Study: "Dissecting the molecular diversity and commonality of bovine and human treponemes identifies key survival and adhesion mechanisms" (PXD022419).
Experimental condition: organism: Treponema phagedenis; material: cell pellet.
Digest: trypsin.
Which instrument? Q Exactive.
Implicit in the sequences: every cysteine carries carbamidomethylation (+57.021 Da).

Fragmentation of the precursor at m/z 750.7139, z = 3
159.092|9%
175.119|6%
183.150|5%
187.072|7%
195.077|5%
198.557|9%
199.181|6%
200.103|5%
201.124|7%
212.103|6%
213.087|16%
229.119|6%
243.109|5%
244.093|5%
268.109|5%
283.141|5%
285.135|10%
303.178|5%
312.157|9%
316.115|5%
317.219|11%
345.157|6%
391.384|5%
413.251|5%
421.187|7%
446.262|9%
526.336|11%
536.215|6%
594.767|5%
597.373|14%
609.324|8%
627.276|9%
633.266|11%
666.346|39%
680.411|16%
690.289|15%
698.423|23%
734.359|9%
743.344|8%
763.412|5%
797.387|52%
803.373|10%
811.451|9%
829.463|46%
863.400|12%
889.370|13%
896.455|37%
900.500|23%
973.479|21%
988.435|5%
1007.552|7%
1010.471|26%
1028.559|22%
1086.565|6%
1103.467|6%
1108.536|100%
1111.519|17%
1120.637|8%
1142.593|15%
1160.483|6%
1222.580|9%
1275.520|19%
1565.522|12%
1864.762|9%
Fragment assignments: 317.219 y3 +GIK, 446.262 y4 +E, 609.324 y5 +Y, 666.346 y6 +G, 797.387 y7 +M, 896.455 y8 +V, 1108.536 y10 +PD, 1222.580 y11 +N, 413.251 b4, 526.336 b5 +L, 597.373 b6 +A, 698.423 b7 +T, 829.463 b8 +M, 900.500 b9 +A, 1028.559 b10 +Q, 1142.593 b11 +N, 283.141 b3-NH3, 680.411 b7-H2O, 811.451 b8-H2O, 200.103 int AQ, 212.103 int NP, 213.087 int PD, 243.109 int QN, 312.157 int PDV
Peptide: KGNLLATMAQNPDVMGYEGIK
Conf.: almost certain, 99%
Monoisotopic mass: 2249.1184 Da; Precursor mass error: +0.6 ppm; Bond coverage: 14 of 20; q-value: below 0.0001; Protein match: Substrate-binding domain-containing protein (FUT82_05760, A0A0B7GZW5); Position in protein: 253-273; Measured neutral mass: 2249.120 Da
Likely interfering peptide: EGGFTFEELEESK/2 at m/z 751.34, with 187.072 b2, 244.093 b3, 734.359 y6, 863.400 y7, 1010.471 y8, 1111.519 y9